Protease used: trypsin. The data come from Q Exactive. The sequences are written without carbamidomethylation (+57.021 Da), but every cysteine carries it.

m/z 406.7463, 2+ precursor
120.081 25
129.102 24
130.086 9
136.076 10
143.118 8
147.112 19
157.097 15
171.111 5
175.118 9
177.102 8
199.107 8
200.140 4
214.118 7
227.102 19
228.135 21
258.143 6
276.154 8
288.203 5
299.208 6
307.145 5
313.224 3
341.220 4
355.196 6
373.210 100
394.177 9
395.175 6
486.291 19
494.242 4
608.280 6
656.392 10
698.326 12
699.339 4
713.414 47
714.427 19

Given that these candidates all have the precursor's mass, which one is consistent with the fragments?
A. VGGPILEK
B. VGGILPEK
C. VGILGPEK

VGGILPEK (B).

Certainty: 0.99
Matched peaks: 129.10 = a2 | 130.09 = y1-NH3 | 143.12 = GI-CO internal | 147.11 = y1 | 157.10 = b2 | 171.11 = GI internal | 199.11 = PE-CO internal | 214.12 = b3 | 227.10 = PE internal | 228.14 = GGI internal | 258.14 = y2-H2O | 276.15 = y2 | 341.22 = GGIL internal | 355.20 = y3-H2O | 373.21 = y3 | 486.29 = y4 | 656.39 = y6 | 713.41 = y7